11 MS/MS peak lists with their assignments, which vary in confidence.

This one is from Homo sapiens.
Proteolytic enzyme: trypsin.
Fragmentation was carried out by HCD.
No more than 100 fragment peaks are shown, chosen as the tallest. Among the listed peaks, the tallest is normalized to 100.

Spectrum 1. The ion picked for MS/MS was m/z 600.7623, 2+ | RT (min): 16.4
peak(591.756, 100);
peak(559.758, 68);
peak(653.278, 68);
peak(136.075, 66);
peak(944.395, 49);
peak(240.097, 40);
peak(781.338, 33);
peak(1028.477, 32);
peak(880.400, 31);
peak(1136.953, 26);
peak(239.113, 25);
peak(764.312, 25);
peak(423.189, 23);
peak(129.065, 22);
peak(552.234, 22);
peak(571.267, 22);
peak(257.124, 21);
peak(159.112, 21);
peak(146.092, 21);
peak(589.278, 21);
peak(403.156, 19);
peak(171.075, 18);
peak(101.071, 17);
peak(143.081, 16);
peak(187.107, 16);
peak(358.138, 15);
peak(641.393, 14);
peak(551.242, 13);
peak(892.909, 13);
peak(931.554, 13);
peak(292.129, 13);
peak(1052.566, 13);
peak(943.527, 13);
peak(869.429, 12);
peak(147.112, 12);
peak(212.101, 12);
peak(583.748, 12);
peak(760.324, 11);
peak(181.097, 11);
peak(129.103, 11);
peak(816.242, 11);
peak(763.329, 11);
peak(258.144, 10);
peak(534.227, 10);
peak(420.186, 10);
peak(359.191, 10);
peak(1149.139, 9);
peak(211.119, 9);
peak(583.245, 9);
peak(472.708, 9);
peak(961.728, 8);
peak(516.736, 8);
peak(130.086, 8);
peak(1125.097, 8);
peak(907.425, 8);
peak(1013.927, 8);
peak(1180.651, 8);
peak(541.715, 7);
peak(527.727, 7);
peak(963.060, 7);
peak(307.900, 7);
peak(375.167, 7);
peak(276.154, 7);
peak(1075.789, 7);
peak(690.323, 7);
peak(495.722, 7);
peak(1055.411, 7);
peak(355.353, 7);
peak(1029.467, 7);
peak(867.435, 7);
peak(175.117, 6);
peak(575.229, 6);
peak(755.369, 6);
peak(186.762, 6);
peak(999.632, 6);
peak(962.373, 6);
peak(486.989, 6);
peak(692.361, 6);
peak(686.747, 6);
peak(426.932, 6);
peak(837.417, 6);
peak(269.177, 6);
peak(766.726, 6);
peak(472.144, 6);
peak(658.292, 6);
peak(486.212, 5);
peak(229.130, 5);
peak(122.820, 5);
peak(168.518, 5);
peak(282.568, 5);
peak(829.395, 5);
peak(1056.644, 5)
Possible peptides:
#1 QQYQTEM(+15.99)EK - 0.99
Observed mass: 1199.510 Da
Annotation:
y1+	147.112
y2+	276.154
y3+	423.189
y4+	552.234
y5+	653.278
y6+	781.338
y7+	944.395
y7++	472.708
b2+	257.124
b3+	420.186
y1-H2O+	129.103
y1-NH3+	130.086
y2-H2O+	258.144
y3-CH4SO+	359.191
y4-H2O+	534.227
y5-CH4SO+	589.278
y6-H2O+	763.329
y6-NH3+	764.312
y7-CH4SO+	880.400
y8-H2O++	527.727
b2-H2O+	239.113
b2-NH3+	240.097
b3-NH3+	403.156
b6-H2O+	760.324
a1+	101.071
a2+	229.130
parent-H2O++	591.756
internal QY	292.129
Imm-Y	136.075

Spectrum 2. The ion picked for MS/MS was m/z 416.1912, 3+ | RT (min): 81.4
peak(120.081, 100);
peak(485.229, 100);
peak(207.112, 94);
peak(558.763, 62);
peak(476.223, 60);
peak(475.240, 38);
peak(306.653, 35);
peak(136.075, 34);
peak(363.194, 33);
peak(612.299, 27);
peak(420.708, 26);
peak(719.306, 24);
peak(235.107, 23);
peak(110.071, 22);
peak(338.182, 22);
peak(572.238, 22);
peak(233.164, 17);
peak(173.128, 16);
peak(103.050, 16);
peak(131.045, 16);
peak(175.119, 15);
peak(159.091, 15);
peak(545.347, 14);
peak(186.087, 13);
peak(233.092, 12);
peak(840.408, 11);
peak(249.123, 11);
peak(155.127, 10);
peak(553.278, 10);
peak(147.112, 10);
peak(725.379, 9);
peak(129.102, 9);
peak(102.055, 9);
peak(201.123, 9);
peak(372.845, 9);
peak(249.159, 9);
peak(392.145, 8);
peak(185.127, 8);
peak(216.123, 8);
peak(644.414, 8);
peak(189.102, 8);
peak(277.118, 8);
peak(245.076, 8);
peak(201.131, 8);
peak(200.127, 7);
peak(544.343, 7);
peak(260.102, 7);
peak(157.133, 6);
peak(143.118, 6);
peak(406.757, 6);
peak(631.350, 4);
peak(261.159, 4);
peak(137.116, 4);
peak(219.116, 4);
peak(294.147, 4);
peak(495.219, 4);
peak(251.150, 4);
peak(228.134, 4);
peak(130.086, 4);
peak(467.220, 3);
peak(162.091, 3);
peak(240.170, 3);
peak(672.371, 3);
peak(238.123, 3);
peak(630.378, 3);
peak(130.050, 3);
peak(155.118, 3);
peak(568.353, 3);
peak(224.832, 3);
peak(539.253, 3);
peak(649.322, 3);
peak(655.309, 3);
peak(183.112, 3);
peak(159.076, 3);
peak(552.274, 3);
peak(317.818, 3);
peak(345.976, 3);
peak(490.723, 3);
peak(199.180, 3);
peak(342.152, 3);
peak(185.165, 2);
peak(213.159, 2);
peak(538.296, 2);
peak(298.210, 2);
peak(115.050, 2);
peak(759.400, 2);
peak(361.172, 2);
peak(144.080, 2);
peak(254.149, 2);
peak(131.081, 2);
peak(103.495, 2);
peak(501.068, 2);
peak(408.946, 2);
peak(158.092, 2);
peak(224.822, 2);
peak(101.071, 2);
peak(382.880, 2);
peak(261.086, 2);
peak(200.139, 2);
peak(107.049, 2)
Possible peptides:
#1 (+43.01)-SFEDIHHYR - 0.99
Observed mass: 1245.552 Da
Annotation:
y1+	175.119
y2+	338.182
y3+	475.240
y3++	238.123
y4+	612.299
y4++	306.653
y5+	725.379
y5++	363.194
y6+	840.408
y6++	420.708
y7++	485.229
y8++	558.763
y8+++	372.845
b1+	131.045
y1-NH3+	158.092
y7-H2O++	476.223
b2-H2O+	260.102
a1+	103.050
internal ED	245.076
internal FE-CO	249.123
internal IH	251.150
internal FE	277.118
internal FED	392.145
internal EDIH	495.219
Imm-E	102.055
Imm-H	110.071
Imm-F	120.081
Imm-Y	136.075

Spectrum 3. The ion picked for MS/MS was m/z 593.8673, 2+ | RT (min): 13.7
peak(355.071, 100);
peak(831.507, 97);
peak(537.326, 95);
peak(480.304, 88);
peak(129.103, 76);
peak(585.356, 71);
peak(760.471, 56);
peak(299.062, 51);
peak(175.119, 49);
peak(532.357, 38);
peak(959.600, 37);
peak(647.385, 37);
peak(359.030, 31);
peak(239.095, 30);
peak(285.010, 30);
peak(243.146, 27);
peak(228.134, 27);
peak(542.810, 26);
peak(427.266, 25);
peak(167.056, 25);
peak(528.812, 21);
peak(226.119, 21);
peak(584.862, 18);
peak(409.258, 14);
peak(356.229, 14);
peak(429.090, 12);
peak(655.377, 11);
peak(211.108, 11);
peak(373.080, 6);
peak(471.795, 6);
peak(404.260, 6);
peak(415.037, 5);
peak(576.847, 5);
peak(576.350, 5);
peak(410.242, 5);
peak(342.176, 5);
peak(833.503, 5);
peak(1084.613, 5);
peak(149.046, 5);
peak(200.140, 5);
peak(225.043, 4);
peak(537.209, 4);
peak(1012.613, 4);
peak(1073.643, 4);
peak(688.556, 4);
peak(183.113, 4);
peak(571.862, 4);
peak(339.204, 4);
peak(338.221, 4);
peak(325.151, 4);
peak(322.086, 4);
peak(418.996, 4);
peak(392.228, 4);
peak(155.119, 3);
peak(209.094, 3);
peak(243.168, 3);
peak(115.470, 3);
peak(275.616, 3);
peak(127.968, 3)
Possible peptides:
#1 INKALDKTKR - 0.99
Observed mass: 1185.720 Da
Annotation:
y1+	175.119
y3+	404.260
y4+	532.357
y5+	647.385
y6+	760.471
y7+	831.507
y8+	959.600
y8++	480.304
y9+	1073.643
y9++	537.326
b2+	228.134
b3+	356.229
b4+	427.266
b6+	655.377
b9+	1012.613
y8-NH3++	471.795
y9-NH3++	528.812
b2-NH3+	211.108
b3-H2O+	338.221
b3-NH3+	339.204
b4-H2O+	409.258
b4-NH3+	410.242
a2+	200.140
parent-H2O++	584.862
parent-NH3++	585.356
internal NK	243.146

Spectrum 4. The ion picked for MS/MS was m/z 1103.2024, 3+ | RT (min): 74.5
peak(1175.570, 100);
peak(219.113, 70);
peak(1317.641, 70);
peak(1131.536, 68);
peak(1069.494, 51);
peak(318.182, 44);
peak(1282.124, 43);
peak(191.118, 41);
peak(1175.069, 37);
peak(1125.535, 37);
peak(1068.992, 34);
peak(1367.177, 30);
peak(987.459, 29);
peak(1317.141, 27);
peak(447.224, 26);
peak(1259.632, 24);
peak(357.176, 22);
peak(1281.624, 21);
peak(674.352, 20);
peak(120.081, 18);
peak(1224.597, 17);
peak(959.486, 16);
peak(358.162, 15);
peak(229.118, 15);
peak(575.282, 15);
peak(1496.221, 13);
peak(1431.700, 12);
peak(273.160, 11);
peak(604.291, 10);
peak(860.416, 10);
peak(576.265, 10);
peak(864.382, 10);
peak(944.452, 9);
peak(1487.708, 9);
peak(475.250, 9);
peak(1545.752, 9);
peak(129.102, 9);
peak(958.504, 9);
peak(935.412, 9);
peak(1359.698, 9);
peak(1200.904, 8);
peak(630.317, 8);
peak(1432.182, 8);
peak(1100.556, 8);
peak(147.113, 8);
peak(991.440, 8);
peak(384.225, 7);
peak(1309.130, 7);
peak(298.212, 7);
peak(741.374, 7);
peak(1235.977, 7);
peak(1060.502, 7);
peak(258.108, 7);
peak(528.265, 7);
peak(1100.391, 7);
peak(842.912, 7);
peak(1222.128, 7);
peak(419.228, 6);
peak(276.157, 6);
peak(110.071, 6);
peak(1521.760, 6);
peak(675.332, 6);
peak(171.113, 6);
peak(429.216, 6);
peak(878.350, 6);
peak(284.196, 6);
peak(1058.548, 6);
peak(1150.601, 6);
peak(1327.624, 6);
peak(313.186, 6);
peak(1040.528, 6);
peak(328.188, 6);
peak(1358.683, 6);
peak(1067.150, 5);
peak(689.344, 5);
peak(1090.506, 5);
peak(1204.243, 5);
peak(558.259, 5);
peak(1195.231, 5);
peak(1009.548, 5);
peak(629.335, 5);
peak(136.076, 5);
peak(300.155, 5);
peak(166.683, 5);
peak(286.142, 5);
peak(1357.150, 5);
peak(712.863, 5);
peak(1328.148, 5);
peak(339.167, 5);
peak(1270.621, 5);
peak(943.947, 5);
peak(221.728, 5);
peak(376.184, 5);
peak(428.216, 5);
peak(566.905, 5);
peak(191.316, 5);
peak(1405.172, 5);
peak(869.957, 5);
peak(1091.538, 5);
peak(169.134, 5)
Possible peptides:
#1 AFVEQVAN(+0.98)VVLYSSDYYVKPVAMEEAQEK - 0.98
Observed mass: 3306.585 Da
Annotation:
y1+	147.113
y2+	276.157
y4+	475.250
y5+	604.291
y7+	864.382
y8+	935.412
y10+	1131.536
y11+	1259.632
y11++	630.317
y12+	1358.683
y13+	1521.760
y14++	842.912
y16++	943.947
y17++	987.459
y18++	1068.992
y19++	1125.535
y20++	1175.069
y21++	1224.597
y22++	1282.124
y23++	1317.641
y24++	1367.177
b2+	219.113
b3+	318.182
b4+	447.224
b5+	575.282
b6+	674.352
b8+	860.416
b9+	959.486
b10+	1058.548
y1-H2O+	129.102
y6-H2O++	358.162
y23-NH3++	1309.130
b4-H2O+	429.216
b5-NH3+	558.259
b10-H2O+	1040.528
a2+	191.118
a4+	419.228
internal VA	171.113
internal VE	229.118
internal EQ	258.108
internal VAN(+0.98)	286.142
internal VEQ-H2O	339.167
internal VEQ	357.176
internal FVE	376.184
internal EQVA	428.216
Imm-F	120.081
Imm-Y	136.076
y16++ 13C	944.452
y18++ 13C	1069.494
y20++ 13C	1175.570
y12+ 13C	1359.698

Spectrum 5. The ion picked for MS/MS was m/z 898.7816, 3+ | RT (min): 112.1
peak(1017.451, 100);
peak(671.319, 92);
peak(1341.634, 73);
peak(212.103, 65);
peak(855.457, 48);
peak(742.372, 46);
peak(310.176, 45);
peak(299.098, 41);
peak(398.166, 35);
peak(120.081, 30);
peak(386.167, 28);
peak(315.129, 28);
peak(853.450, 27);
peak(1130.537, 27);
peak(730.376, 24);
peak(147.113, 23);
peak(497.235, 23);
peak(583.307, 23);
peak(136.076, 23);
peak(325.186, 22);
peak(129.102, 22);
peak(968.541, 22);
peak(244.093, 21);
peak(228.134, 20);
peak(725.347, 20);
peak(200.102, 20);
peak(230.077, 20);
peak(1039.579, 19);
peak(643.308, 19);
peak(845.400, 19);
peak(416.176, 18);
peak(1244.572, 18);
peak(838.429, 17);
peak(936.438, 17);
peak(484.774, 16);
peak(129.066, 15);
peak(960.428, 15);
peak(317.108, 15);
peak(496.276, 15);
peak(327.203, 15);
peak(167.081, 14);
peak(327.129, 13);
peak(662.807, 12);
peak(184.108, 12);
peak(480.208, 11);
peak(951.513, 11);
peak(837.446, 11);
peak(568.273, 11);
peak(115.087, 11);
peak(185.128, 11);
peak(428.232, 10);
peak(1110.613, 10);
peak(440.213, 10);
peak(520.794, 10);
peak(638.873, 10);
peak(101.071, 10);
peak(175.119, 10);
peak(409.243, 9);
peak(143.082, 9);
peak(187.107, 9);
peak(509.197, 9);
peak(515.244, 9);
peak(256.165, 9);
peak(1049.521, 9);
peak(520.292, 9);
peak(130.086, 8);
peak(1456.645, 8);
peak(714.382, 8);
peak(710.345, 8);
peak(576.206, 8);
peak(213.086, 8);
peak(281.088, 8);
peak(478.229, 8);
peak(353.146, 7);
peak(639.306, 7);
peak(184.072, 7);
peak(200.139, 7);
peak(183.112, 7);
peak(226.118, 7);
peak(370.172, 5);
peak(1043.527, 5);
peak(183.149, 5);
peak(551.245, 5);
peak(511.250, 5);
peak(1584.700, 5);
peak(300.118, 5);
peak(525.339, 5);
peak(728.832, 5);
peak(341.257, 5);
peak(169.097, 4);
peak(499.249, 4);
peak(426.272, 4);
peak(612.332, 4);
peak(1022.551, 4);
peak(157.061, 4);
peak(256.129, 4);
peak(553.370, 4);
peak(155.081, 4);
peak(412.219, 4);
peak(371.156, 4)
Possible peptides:
#1 NN(+0.98)SVVQVLLAAGADPNLGDDFSSVYK - 0.55
#2 N(+0.98)NSVVQVLLAAGADPNLGDDFSSVYK - 0.45
Observed mass: 2693.323 Da
Annotation, taking the likeliest candidate:
y1+	147.113
y2+	310.176
y3+	409.243
y4+	496.276
y5+	583.307
y6+	730.376
y7+	845.400
y8+	960.428
y9+	1017.451
y10+	1130.537
y11+	1244.572
y12+	1341.634
y12++	671.319
y13+	1456.645
y13++	728.832
y15+	1584.700
b2+	230.077
b3+	317.108
b4+	416.176
b5+	515.244
b6+	643.308
b7+	742.372
b8+	855.457
b9+	968.541
b10+	1039.579
b11+	1110.613
y1-H2O+	129.102
y1-NH3+	130.086
y12-NH3++	662.807
b3-H2O+	299.098
b4-H2O+	398.166
b5-H2O+	497.235
b7-NH3+	725.347
b8-H2O+	837.446
b8-NH3+	838.429
b9-NH3+	951.513
b10-NH3+	1022.551
a7+	714.382
internal AA-CO	115.087
internal AG	129.066
internal AA	143.082
internal SV-H2O	169.097
internal PN-CO	184.108
internal LA	185.128
internal SV	187.107
internal AAG	200.102
internal VQ-CO	200.139
internal PN	212.103
internal DP	213.086
internal VQ	228.134
internal GAD	244.093
internal LAA	256.165
internal AGAD	315.129
internal PNL	325.186
internal DPN	327.129
internal VVQ	327.203
internal VVQV	426.272
internal DPNL	440.213
Imm-Q	101.071
Imm-F	120.081
Imm-Y	136.076

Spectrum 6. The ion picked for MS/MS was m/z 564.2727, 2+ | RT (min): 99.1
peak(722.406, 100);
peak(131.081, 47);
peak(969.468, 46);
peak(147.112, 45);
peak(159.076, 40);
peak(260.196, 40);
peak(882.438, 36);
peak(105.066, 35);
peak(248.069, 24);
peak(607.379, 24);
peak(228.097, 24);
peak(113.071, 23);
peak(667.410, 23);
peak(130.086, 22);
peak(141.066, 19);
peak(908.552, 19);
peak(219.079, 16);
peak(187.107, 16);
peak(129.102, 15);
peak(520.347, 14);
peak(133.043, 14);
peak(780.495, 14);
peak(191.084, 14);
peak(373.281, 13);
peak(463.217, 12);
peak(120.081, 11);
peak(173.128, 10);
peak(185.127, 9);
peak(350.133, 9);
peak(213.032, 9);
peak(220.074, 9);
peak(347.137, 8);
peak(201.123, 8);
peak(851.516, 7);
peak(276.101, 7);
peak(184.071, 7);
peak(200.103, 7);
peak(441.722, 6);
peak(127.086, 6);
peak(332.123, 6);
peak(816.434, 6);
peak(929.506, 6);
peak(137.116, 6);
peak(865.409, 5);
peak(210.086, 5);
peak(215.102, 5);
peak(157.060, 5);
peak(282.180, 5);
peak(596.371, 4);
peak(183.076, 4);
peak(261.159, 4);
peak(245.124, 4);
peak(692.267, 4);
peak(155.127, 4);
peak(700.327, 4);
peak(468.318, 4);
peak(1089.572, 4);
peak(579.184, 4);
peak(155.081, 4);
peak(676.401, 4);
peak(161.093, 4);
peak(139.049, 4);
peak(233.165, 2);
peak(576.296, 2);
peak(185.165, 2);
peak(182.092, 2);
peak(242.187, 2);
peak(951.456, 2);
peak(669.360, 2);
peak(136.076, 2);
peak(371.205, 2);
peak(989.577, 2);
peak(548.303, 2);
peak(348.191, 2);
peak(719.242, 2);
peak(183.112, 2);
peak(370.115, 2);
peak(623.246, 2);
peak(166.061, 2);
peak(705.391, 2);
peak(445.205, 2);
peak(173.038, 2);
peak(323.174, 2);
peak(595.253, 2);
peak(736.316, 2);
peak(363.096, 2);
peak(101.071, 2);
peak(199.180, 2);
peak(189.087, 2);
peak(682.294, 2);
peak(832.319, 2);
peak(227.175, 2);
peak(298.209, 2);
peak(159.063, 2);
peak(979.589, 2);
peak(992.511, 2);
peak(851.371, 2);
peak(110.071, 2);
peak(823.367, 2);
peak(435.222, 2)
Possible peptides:
#1 GTSC(+57.02)N(+0.98)SFLLK - 0.99
Observed mass: 1126.531 Da
Annotation:
y1+	147.112
y2+	260.196
y3+	373.281
y4+	520.347
y5+	607.379
y6+	722.406
y7+	882.438
y7++	441.722
y8+	969.468
b2+	159.076
y1-H2O+	129.102
y1-NH3+	130.086
y2-H2O+	242.187
y7-NH3+	865.409
y8-H2O+	951.456
b2-H2O+	141.066
b3-H2O+	228.097
a2+	131.081
internal TS-CO	161.093
internal TS	189.087
internal LL-CO	199.180
internal SC(+57.02)-CO	220.074
internal LL	227.175
internal FL-CO	233.165
internal SC(+57.02)	248.069
internal FL	261.159
internal N(+0.98)SF-H2O	332.123
internal SFL	348.191
internal N(+0.98)SF	350.133
internal SC(+57.02)N(+0.98)	363.096
internal N(+0.98)SFL	463.217
Imm-F	120.081
Imm-C(cam)	133.043

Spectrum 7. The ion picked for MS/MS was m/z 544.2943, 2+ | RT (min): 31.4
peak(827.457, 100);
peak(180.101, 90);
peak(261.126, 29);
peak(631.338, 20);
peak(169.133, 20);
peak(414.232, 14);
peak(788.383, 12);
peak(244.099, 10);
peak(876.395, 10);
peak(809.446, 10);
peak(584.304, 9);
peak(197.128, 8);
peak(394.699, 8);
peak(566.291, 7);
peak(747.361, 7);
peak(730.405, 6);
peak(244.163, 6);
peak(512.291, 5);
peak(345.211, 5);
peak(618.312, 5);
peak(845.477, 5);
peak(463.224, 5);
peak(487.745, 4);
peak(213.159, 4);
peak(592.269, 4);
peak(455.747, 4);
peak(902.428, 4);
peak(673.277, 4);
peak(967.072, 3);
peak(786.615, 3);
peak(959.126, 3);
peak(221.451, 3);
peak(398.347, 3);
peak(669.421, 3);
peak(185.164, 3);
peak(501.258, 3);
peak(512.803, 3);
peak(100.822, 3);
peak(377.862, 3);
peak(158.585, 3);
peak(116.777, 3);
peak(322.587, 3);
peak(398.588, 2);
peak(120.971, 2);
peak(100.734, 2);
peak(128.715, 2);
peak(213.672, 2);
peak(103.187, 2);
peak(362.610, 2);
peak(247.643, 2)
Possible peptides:
#1 LM(+15.99)PVSAQTPK - 0.99
Observed mass: 1086.574 Da
Annotation:
y2+	244.163
y3+	345.211
y6+	631.338
y7+	730.405
y8+	827.457
y8++	414.232
y9++	487.745
b2+	261.126
y8-H2O+	809.446
y9-CH4SO++	455.747
b2-CH4SO+	197.128
parent-CH4SO++	512.291
internal PVSAQT	584.304

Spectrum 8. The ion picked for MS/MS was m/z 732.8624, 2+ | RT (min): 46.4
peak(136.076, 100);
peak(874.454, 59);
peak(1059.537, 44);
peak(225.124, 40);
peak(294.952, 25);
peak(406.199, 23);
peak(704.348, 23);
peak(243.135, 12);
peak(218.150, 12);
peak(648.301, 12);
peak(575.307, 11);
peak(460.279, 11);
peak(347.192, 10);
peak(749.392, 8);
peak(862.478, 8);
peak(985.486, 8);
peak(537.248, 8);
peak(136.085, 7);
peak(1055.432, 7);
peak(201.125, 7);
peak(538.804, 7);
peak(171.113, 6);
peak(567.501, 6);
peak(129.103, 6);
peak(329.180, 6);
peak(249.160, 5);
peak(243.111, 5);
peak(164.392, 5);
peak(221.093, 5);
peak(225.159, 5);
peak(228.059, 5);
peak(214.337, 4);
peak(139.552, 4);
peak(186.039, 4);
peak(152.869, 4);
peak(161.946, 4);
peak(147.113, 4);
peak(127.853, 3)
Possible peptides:
#1 (+42.01)-SLYGQGLEDLEAK - 0.99
Observed mass: 1463.710 Da
Annotation:
y1+	147.113
y2+	218.150
y3+	347.192
y4+	460.279
y5+	575.307
y6+	704.348
y8+	874.454
y10+	1059.537
b2+	243.135
b3+	406.199
b6+	648.301
y1-H2O+	129.103
y2-NH3+	201.125
y3-H2O+	329.180
y9-NH3+	985.486
b2-H2O+	225.124
internal GL	171.113
internal YG	221.093
internal GQG	243.111
Imm-Y	136.076

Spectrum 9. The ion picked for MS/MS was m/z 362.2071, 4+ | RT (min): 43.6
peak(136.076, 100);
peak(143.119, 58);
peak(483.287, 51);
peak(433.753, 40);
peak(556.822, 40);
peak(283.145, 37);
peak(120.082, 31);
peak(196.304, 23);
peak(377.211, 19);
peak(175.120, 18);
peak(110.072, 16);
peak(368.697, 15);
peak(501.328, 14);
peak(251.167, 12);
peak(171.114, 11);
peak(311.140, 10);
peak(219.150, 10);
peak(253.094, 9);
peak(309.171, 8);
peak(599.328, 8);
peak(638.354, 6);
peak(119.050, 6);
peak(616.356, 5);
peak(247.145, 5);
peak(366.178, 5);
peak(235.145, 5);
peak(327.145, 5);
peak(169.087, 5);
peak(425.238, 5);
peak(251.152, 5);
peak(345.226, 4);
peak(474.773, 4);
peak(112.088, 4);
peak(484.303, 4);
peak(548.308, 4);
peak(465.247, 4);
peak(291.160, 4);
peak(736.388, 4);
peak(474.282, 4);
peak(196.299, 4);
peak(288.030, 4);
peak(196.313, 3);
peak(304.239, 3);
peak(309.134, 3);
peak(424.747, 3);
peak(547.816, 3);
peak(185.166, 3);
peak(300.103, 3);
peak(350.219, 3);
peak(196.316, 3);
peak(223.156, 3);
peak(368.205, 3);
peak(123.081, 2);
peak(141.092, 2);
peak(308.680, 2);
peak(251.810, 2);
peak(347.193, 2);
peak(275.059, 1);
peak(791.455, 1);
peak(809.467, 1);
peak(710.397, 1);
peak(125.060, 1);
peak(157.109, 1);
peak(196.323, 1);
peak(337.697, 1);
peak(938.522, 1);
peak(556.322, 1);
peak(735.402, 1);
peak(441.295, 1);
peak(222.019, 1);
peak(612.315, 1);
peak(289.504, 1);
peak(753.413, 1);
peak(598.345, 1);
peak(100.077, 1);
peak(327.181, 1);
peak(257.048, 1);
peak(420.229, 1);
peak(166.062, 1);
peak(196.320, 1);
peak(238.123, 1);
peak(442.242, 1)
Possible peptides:
#1 AVYFVLHDGLRR - 0.99
Observed mass: 1444.799 Da
Annotation:
y1+	175.120
y4+	501.328
y4++	251.167
y5+	616.356
y5++	308.680
y6+	753.413
y6++	377.211
y6+++	251.810
y7++	433.753
y7+++	289.504
y8++	483.287
y9++	556.822
y10++	638.354
b2+	171.114
y1-H2O+	157.109
y4-NH3+	484.303
y5-H2O+	598.345
y5-NH3+	599.328
y6-H2O+	735.402
y6-NH3+	736.388
y6-H2O++	368.205
y6-NH3++	368.697
y7-H2O++	424.747
y7-NH3++	425.238
y8-H2O++	474.282
y8-NH3++	474.773
y9-H2O++	547.816
y9-NH3++	548.308
a2+	143.119
internal FV-CO	219.150
internal LH-CO	223.156
internal FV	247.145
internal LH	251.152
internal HD	253.094
internal YF-CO	283.145
internal YF	311.140
internal VLH	350.219
internal LHD	366.178
internal DGLR	442.242
internal VLHD	465.247
Imm-H	110.072
Imm-R-NH3	112.088
Imm-F	120.082
Imm-Y	136.076

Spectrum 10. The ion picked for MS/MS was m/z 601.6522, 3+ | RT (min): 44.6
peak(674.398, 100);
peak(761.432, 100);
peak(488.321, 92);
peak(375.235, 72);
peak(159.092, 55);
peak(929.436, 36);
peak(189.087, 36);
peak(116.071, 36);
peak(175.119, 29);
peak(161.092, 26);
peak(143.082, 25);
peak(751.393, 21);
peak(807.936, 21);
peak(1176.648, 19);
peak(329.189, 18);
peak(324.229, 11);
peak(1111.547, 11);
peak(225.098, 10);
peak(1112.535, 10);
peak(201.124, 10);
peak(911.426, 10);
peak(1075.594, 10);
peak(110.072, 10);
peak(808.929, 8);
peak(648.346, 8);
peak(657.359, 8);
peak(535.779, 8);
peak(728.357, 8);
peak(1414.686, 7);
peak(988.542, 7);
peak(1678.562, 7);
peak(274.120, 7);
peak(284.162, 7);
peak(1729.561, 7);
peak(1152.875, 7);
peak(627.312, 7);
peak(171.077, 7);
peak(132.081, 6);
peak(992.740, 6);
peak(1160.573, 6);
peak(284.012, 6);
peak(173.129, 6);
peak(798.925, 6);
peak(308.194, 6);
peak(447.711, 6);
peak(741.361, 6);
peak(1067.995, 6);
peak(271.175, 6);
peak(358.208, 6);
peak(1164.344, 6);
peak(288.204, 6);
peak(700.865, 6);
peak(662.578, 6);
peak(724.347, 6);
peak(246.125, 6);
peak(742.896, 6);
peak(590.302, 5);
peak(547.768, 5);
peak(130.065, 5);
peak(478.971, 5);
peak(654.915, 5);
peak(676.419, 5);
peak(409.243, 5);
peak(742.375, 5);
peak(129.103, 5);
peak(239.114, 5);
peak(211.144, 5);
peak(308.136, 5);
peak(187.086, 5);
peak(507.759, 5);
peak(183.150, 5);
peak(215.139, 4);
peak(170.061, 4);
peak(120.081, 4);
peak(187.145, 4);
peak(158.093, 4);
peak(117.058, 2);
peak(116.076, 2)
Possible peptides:
#1 STLTSHTSNLSWISIR - 0.99
Observed mass: 1801.935 Da
Annotation:
y1+	175.119
y2+	288.204
y3+	375.235
y4+	488.321
y5+	674.398
y6+	761.432
y9+	1075.594
y10+	1176.648
y11++	657.359
y12++	700.865
y13++	751.393
y14++	807.936
b2+	189.087
b6+	627.312
b7+	728.357
b9+	929.436
y1-NH3+	158.093
y2-NH3+	271.175
y3-NH3+	358.208
y5-NH3++	329.189
y11-H2O++	648.346
y14-H2O++	798.925
b2-H2O+	171.077
b3-H2O+	284.162
b9-H2O+	911.426
b11-H2O+	1111.547
b11-NH3+	1112.535
a2+	161.092
internal LS-CO	173.129
internal TL-CO	187.145
internal LS	201.124
internal TL	215.139
internal SH	225.098
internal HT	239.114
internal SW-CO	246.125
internal SW	274.120
Imm-H	110.072
Imm-W	159.092

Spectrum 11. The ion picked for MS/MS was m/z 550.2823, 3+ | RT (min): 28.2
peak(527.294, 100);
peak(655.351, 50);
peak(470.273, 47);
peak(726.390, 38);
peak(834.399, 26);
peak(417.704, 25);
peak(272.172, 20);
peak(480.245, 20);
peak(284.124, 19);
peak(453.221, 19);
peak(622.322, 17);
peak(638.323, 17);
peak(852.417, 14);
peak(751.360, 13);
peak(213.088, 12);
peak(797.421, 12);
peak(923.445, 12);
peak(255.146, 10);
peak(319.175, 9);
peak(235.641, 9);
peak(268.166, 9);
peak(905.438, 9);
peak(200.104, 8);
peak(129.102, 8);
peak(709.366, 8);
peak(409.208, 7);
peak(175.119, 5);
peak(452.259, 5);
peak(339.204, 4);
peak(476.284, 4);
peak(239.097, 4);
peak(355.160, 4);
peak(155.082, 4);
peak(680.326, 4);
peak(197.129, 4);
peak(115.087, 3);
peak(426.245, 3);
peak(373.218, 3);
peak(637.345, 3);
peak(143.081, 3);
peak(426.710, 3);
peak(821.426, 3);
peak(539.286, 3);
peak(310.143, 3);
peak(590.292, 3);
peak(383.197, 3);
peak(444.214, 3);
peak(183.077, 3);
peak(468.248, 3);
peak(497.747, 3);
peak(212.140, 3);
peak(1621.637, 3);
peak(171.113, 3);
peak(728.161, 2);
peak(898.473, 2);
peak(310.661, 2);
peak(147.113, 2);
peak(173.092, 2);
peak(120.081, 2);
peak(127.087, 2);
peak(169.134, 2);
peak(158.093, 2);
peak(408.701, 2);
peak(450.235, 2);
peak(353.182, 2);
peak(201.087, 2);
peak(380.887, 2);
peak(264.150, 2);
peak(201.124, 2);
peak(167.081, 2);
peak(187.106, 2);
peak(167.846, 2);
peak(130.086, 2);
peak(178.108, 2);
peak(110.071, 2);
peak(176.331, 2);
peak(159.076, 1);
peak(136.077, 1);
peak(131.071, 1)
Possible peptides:
#1 APDPVAAETAAQGPTPR - 0.99
Observed mass: 1647.825 Da
Annotation:
y1+	175.119
y2+	272.172
y3+	373.218
y4+	470.273
y4++	235.641
y5+	527.294
y5++	264.150
y6+	655.351
y7+	726.390
y8+	797.421
y9+	898.473
b3+	284.124
b5+	480.245
b7+	622.322
b8+	751.360
b9+	852.417
b10+	923.445
y1-NH3+	158.093
y2-NH3+	255.146
y3-H2O++	178.108
y4-H2O+	452.259
y6-H2O+	637.345
y6-NH3+	638.323
y6-H2O++	319.175
y7-NH3+	709.366
b9-H2O+	834.399
b10-H2O+	905.438
internal AA-CO	115.087
internal GP-CO	127.087
internal AA	143.081
internal GP	155.082
internal PV-CO	169.134
internal VA	171.113
internal TA	173.092
internal AE-H2O	183.077
internal PV	197.129
internal AQ	200.104
internal AE	201.087
internal PD	213.088
internal PVA	268.166
internal PVAA	339.204
internal GPTP	353.182
internal PDPV	409.208
internal PVAAE	468.248